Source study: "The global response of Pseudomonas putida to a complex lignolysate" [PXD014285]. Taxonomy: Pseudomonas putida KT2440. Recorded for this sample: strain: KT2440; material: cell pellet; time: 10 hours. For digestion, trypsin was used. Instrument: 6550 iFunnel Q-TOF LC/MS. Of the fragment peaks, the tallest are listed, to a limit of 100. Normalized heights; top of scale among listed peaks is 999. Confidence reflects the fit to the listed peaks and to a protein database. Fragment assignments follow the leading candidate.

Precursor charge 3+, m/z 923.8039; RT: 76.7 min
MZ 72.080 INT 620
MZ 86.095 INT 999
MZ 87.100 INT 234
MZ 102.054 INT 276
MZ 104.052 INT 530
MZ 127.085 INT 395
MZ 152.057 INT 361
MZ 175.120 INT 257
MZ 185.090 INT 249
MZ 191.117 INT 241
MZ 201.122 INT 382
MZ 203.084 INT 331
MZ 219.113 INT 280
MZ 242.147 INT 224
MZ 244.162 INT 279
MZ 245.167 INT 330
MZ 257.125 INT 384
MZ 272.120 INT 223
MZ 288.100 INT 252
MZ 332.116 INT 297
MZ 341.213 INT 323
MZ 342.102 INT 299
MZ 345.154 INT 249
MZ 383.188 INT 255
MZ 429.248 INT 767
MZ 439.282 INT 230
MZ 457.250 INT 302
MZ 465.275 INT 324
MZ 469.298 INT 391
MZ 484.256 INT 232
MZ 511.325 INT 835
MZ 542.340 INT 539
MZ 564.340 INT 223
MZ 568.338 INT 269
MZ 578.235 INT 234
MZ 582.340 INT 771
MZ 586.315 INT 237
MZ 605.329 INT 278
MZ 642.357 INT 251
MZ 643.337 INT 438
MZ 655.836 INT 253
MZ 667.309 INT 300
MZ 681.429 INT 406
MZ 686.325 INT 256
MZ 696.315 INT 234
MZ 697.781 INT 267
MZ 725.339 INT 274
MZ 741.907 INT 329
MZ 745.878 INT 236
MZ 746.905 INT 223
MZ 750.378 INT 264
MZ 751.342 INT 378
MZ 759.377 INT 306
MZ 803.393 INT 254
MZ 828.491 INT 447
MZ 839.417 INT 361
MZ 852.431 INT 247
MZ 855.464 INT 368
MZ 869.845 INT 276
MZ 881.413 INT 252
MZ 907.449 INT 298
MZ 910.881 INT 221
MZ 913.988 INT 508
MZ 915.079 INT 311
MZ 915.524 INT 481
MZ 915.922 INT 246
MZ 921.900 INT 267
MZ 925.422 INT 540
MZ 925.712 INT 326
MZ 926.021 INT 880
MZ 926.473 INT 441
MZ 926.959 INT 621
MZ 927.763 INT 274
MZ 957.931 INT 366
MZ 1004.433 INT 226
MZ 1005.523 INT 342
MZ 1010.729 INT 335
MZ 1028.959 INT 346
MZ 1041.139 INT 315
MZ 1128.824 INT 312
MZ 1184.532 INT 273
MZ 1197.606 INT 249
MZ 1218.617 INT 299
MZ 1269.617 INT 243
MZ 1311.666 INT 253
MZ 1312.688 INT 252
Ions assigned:
  72.080 immonium V
  86.095 immonium L/I
  87.100 immonium L/I isotope
  102.054 immonium E
  104.052 immonium M
  203.084 b2
  244.162 y2
  341.213 y7^2+
  429.248 b4
  511.325 y5
  542.340 b5
  681.429 y7
  828.491 y8
  855.464 b8
  915.524 y9
  1218.617 y12
Shortlist:
1. AMLLLGQQPDELLEGMDSFVAPVAPK: 90%
Molecular formula: C124H201N29O38S2 | Precursor error: -8.3 ppm | Protein's organism: Pseudomonas putida | Neutral mass: 2768.390 Da | Order not fixed by the main ion series: A1-M2, G6-Q8, P9-E14, G15-D17, V20-A21, P22-A24, P25-K26